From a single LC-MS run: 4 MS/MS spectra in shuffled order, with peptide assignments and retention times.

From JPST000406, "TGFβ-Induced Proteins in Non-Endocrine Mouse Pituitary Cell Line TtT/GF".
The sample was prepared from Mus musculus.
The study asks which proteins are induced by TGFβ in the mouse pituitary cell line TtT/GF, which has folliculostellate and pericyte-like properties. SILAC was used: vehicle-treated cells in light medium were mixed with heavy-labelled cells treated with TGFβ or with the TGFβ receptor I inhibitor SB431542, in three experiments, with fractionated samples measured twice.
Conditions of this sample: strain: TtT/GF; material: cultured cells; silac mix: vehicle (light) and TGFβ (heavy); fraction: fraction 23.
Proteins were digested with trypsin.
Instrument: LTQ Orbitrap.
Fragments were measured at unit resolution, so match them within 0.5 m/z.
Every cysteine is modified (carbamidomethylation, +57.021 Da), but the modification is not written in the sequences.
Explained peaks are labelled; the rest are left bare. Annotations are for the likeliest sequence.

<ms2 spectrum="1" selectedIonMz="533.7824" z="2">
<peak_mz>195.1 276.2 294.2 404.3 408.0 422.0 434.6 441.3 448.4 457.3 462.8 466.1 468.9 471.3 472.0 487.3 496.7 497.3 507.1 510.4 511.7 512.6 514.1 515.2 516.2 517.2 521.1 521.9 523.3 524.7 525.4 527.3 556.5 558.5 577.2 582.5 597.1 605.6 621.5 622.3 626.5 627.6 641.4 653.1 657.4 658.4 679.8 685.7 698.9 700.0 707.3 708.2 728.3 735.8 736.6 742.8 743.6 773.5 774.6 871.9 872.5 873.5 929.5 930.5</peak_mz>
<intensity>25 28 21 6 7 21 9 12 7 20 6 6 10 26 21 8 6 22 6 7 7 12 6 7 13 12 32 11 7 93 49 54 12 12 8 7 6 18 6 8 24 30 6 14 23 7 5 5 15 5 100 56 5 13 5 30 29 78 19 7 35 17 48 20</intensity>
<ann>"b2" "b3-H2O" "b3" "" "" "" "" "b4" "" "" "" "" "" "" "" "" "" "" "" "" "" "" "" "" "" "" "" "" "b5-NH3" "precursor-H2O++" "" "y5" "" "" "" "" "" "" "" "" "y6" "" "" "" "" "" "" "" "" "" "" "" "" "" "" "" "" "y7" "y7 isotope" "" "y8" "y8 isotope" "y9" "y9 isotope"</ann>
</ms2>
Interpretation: HGVFVGSAMR[Label:13C(6)] (firm, 99%)
Eluted at 26.6 min

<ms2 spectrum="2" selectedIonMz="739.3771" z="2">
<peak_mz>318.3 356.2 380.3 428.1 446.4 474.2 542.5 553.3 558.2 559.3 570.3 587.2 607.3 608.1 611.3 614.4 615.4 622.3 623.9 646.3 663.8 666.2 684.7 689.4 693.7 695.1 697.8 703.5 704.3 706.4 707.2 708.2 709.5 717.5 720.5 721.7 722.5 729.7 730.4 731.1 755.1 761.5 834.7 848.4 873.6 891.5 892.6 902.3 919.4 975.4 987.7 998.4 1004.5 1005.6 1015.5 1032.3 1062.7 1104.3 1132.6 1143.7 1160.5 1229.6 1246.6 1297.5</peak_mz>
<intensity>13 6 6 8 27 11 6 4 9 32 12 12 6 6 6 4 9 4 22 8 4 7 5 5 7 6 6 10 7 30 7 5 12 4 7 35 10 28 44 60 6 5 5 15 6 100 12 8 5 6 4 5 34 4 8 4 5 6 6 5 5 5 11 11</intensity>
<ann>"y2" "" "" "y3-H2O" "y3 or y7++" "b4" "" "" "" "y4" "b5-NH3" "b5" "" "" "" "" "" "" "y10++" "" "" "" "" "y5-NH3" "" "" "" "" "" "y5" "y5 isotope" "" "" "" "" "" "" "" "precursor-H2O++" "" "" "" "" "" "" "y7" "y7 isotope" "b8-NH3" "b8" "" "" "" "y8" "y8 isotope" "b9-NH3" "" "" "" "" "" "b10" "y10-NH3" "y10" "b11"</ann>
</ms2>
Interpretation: ACNQLGQFLQHR[Label:13C(6)] (firm, 99%)
Eluted at 44.9 min

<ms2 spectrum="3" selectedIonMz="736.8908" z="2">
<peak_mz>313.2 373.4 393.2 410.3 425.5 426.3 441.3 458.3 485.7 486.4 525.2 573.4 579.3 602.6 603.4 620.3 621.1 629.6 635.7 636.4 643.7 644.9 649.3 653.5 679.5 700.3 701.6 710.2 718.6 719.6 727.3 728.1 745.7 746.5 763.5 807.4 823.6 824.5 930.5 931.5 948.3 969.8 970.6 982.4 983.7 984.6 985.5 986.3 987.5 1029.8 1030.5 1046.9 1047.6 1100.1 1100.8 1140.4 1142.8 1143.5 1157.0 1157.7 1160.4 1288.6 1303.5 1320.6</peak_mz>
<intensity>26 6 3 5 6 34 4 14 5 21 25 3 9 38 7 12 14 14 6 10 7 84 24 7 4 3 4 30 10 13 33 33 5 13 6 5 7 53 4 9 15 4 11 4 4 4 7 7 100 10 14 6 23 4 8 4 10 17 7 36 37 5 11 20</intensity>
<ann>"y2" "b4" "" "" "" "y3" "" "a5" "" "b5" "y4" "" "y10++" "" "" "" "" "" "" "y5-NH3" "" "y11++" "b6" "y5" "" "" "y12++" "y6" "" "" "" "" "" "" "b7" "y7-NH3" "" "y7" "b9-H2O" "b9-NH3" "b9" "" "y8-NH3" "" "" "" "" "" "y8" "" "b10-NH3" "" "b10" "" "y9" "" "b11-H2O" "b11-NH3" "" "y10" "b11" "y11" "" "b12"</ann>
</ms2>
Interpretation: ALMGLYNGQVLCK[Label:13C(6)] (firm, 99%)
Eluted at 64.7 min

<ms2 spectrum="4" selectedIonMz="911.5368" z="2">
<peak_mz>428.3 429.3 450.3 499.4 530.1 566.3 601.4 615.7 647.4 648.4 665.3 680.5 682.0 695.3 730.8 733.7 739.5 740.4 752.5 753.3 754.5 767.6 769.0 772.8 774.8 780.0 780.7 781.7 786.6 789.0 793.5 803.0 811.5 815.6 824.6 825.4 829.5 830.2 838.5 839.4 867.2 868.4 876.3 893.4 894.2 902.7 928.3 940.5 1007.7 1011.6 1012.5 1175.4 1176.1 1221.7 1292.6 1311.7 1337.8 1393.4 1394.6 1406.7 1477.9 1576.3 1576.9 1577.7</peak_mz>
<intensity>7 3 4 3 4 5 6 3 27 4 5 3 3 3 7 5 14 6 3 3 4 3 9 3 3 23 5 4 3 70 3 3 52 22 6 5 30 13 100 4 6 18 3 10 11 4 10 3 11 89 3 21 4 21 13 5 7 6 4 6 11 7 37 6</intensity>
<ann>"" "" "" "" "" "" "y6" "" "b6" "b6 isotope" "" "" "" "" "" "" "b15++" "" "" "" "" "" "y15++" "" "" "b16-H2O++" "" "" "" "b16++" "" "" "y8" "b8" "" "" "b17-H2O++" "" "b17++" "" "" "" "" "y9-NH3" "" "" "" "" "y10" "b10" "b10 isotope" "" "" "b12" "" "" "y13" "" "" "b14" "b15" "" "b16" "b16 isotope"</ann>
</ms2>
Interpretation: ATLAQR[Label:13C(6)]PAPVPLANAVVQ (firm, 99%)
Eluted at 61.5 min